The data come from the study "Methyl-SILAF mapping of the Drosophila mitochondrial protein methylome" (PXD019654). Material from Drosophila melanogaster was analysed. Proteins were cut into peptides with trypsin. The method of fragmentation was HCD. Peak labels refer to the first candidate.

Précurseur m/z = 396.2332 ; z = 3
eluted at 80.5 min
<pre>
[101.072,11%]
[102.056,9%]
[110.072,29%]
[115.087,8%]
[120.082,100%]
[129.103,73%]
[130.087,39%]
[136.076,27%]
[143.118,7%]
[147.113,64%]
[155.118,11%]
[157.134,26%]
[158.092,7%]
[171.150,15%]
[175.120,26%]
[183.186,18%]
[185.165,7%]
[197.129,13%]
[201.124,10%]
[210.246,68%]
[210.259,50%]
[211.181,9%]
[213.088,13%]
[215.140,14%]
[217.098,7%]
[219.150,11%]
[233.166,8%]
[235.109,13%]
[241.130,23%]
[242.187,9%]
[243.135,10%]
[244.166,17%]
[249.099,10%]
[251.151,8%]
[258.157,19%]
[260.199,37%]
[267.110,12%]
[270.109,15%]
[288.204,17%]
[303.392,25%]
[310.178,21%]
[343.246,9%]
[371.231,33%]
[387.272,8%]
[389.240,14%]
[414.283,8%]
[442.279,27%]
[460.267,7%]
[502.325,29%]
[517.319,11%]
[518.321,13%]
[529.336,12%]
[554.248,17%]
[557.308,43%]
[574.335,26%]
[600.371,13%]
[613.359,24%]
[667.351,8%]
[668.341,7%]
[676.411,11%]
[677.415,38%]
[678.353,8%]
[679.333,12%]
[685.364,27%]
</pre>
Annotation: 147.113 (y(1)), 260.199 (y(2)), 389.240 (y(3)), 502.325 (y(4)), 258.157 (b(2)), 442.279 (b(4)), 557.308 (b(5)), 685.364 (b(6)), 129.103 (y(1)-H2O), 130.087 (y(1)-NH3), 242.187 (y(2)-H2O), 371.231 (y(3)-H2O), 613.359 (y(5)-NH3), 241.130 (b(2)-NH3), 667.351 (b(6)-H2O), 668.341 (b(6)-NH3), 343.246 (a(3)), 414.283 (a(4)), 101.072 (Imm-Q), 102.056 (Imm-E)
Candidate peptides:
1. TRLADQLELK, firm, 99%
Mods: none | Formula: C51H91N15O17 | Precursor error: +5.1 ppm | Cleavages seen: 7 of 9 | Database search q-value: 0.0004 | Protein match: Delta-1-pyrroline-5-carboxylate synthase (P5CS, Q9VNW6) | Residues: 444-453 | Protein's organism: Drosophila melanogaster | Order not shown by the fragments: T1-R2, L3-A4